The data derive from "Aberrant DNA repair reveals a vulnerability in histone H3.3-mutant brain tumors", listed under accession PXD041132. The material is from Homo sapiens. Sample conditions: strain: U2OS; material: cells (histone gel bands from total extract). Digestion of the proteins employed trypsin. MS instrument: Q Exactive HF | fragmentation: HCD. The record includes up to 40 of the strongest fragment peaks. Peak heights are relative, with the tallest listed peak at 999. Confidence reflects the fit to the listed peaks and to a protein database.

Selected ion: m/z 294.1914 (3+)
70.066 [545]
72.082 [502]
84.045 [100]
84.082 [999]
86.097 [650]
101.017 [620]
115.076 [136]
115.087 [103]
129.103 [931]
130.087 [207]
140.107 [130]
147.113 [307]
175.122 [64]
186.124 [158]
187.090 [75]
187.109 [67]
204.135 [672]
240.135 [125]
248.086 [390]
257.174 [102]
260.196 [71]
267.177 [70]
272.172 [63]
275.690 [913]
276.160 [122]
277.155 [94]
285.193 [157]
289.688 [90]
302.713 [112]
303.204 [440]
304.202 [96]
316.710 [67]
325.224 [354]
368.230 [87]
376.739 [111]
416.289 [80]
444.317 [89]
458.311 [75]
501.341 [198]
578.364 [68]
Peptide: [-17.0265]-QKKPLVGK
Confidence in the match: 99%
Modified residues: cyclisation to pyroglutamate on the N-terminus | Molecular formula: C41H73N11O10 | Cleavages seen: 6 of 7 | Species: Homo sapiens | Order not fixed by the main ion series: Q1-K2
Annotation:
70.07 imm. P
72.08 imm. V
84.05 a1
84.08 imm. K-NH3
86.10 imm. L/I
129.10 y1-H2O
130.09 y1-NH3
147.11 y1
186.12 y2-H2O
187.11 y2-NH3
204.14 y2
240.14 b2
257.17 y5²⁺
285.19 y3-H2O
289.69 b5²⁺
303.20 y3
368.23 b3
416.29 y4
578.36 b5